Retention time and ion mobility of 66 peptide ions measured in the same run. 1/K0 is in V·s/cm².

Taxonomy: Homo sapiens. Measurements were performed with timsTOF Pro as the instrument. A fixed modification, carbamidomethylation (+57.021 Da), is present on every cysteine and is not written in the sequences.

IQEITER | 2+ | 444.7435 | 22.2 min | 0.814
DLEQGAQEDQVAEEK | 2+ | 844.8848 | 33.8 min | 1.069
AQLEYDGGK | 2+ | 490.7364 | 22.6 min | 0.822
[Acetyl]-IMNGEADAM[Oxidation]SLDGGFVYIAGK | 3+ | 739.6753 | 72.8 min | 0.927
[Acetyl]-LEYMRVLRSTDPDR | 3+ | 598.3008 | 77.8 min | 0.814
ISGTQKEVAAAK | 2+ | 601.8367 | 45.4 min | 0.931
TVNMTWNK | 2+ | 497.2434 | 33.7 min | 0.821
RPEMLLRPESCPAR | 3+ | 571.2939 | 31.9 min | 0.890
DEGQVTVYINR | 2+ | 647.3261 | 44.9 min | 0.945
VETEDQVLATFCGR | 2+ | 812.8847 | 62.8 min | 1.064
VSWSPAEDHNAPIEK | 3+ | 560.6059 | 38.8 min | 0.851
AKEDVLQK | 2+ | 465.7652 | 7.2 min | 0.816
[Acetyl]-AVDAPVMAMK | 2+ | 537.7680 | 22.3 min | 0.891
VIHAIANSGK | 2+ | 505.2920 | 13.1 min | 0.864
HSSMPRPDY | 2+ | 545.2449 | 23.7 min | 0.858
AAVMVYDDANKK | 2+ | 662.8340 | 26.1 min | 0.993
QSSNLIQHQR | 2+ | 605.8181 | 12.3 min | 0.929
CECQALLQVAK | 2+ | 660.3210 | 24.7 min | 0.987
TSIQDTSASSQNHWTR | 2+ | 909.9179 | 29.0 min | 1.160
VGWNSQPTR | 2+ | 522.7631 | 27.1 min | 0.852
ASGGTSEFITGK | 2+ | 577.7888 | 31.4 min | 0.889
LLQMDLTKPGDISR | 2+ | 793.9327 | 55.1 min | 1.088
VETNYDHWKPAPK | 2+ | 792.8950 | 29.0 min | 1.013
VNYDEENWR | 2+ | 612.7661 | 36.3 min | 0.927
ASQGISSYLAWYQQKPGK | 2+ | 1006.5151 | 62.4 min | 1.278
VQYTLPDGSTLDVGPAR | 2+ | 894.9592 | 69.9 min | 1.115
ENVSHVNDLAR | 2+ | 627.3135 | 24.0 min | 0.931
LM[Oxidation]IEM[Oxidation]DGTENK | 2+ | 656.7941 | 28.1 min | 0.952
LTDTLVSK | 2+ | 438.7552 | 30.5 min | 0.797
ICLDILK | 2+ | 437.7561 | 61.4 min | 0.836
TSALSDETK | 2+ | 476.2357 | 13.6 min | 0.834
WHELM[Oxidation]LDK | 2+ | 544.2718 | 35.9 min | 0.871
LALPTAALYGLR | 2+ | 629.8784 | 78.6 min | 0.944
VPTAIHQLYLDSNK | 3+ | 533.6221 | 46.9 min | 0.828
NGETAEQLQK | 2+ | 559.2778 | 16.4 min | 0.878
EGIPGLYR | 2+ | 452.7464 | 45.9 min | 0.806
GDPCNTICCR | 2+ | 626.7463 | 24.3 min | 0.908
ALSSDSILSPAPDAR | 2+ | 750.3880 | 50.9 min | 1.019
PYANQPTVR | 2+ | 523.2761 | 22.2 min | 0.882
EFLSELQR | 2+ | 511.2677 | 49.5 min | 0.876
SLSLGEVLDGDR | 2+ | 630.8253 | 65.4 min | 0.941
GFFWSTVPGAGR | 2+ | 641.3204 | 70.0 min | 0.933
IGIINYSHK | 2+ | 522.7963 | 32.7 min | 0.885
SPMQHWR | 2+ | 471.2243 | 17.6 min | 0.831
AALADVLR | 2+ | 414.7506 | 47.3 min | 0.813
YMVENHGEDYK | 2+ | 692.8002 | 24.1 min | 0.978
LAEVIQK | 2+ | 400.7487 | 26.7 min | 0.762
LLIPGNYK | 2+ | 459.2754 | 46.5 min | 0.804
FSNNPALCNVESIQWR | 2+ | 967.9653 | 67.7 min | 1.139
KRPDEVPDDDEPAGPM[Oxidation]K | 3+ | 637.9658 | 24.2 min | 0.806
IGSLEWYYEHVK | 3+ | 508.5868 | 59.1 min | 0.801
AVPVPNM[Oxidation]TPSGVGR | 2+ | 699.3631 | 38.2 min | 0.973
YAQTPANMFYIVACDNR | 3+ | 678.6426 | 76.8 min | 0.926
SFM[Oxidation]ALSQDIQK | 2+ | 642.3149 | 44.1 min | 0.956
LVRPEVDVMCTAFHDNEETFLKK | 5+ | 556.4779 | 65.0 min | 0.862
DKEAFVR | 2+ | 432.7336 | 15.8 min | 0.801
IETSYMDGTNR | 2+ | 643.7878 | 31.7 min | 0.936
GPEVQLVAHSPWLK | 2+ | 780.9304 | 60.2 min | 1.090
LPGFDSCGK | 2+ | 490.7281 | 36.3 min | 0.828
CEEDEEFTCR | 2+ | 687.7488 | 28.8 min | 0.948
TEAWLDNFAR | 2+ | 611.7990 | 61.9 min | 0.916
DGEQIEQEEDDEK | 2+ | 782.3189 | 26.6 min | 1.008
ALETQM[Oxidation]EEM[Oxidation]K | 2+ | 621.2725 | 16.6 min | 0.911
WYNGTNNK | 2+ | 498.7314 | 16.4 min | 0.853
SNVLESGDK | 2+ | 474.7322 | 47.3 min | 0.827
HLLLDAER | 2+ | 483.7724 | 32.5 min | 0.892